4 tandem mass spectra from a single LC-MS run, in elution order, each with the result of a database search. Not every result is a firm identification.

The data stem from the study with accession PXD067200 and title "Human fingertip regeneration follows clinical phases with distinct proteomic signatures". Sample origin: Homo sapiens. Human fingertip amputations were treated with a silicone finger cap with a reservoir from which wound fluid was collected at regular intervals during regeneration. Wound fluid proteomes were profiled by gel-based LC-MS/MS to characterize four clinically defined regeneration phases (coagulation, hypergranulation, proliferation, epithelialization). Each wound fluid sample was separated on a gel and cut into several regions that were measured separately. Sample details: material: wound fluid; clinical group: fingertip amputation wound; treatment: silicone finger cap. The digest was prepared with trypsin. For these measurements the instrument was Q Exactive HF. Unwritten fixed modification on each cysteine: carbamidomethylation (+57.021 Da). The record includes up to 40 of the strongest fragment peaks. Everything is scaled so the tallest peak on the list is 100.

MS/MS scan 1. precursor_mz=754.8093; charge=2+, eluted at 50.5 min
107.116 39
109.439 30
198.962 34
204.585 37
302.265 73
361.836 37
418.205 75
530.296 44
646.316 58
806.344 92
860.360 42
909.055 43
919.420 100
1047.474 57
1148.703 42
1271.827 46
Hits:
1) GDECQLCEVENR | 90%
Annotation: y3 at 418.205; y5 at 646.316; y6 at 806.344; y7 at 919.420; y8 at 1047.474

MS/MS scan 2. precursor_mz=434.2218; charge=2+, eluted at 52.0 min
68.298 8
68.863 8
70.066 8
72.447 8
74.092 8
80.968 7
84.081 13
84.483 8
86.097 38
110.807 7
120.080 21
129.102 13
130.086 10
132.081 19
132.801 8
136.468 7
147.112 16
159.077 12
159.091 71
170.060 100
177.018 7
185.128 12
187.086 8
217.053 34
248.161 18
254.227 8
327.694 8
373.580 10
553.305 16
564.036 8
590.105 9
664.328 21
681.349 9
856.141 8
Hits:
1) WQSAFTK | 98%
Annotation: immonium K-NH3 at 84.081; immonium F at 120.080; y1-H2O at 129.102; y1-NH3 at 130.086; y1 at 147.112; immonium W at 159.091; y2 at 248.161; y5 at 553.305; y6-NH3 at 664.328; y6 at 681.349

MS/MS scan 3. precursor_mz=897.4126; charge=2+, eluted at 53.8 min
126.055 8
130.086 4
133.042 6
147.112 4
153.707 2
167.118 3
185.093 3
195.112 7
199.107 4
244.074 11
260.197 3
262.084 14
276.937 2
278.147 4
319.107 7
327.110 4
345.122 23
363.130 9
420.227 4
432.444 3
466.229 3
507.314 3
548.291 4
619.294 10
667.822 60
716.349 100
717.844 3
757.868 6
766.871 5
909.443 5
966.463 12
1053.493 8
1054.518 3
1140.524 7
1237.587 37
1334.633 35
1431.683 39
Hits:
1) CTTPPPSSGPTYQCLK | 99%
Annotation: y1-NH3 at 130.086; a1 at 133.042; y1 at 147.112; internal-PP-CO at 167.118; internal-PS at 185.093; internal-PP at 195.112; internal-TP at 199.107; b2-H2O at 244.074; y2 at 260.197; b2 at 262.084; b3-H2O at 345.122; b3 at 363.130; y3 at 420.227; internal-PPPSS at 466.229; y4 at 548.291; y11++ at 619.294; y12++ at 667.822; y13++ at 716.349; y14-H2O++ at 757.868; y14++ at 766.871; y7 at 909.443; y8 at 966.463; y9 at 1053.493; y10 at 1140.524; y11 at 1237.587; y12 at 1334.633; y13 at 1431.683

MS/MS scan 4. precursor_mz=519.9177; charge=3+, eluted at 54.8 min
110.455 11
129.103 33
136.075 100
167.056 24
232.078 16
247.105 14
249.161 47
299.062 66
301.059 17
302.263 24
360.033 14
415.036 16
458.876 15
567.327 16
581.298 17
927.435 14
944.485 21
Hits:
1) ACEPGVDYVYKTR | 75%
Annotation: immonium Y at 136.075; b2 at 232.078; y4 at 567.327; y7 at 944.485